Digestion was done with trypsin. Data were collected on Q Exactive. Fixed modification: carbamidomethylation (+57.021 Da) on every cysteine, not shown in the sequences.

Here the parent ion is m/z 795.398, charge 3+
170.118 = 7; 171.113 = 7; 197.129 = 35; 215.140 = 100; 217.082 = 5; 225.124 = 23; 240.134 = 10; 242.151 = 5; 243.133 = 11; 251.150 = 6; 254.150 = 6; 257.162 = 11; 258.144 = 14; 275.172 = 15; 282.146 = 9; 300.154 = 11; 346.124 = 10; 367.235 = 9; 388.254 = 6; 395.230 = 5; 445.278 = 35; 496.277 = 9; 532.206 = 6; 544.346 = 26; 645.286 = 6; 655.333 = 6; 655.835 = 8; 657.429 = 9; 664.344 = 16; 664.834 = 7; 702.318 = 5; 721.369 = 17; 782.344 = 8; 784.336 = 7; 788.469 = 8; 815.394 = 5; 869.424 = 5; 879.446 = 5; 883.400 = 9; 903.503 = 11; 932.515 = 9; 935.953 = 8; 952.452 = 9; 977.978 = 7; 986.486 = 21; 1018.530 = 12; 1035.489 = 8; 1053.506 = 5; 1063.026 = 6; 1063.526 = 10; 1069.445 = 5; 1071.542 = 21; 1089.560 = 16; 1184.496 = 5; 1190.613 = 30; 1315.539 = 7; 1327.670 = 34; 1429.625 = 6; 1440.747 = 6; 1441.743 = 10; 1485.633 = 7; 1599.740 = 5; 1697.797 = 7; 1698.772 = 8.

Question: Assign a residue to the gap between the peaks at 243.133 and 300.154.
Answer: Measured gap 57.021 versus residue mass 57.021: a match to glycine (G).

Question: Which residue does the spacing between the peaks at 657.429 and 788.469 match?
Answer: It works out to 131.040, which fits methionine (M) (residue mass 131.040).

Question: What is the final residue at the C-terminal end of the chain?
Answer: Lysine, K.

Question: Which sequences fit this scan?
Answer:
  EIGLTDEWLHTADDMIVGLQK [0.99]

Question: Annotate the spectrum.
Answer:
y2	275.172
y3	388.254
y4	445.278
y5	544.346
y6	657.429
y7	788.469
y8	903.503
y9	1018.530
y10	1089.560
y11	1190.613
y12	1327.670
y12++	664.344
y13	1440.747
y16++	935.953
y17++	986.486
y19++	1071.542
b2	243.133
b3	300.154
y2-H2O	257.162
y2-NH3	258.144
y12-H2O++	655.333
y12-NH3++	655.835
y15-H2O++	869.424
y17-NH3++	977.978
y19-NH3++	1063.026
b2-H2O	225.124
b3-H2O	282.146
b4-H2O	395.230
b5-H2O	496.277
a2	215.140
internal IG	171.113
internal TD	217.082
internal LQ	242.151
internal LH	251.150
internal TDE	346.124
internal TDEW	532.206
y19-NH3++ M+1	1063.526
y13 M+1	1441.743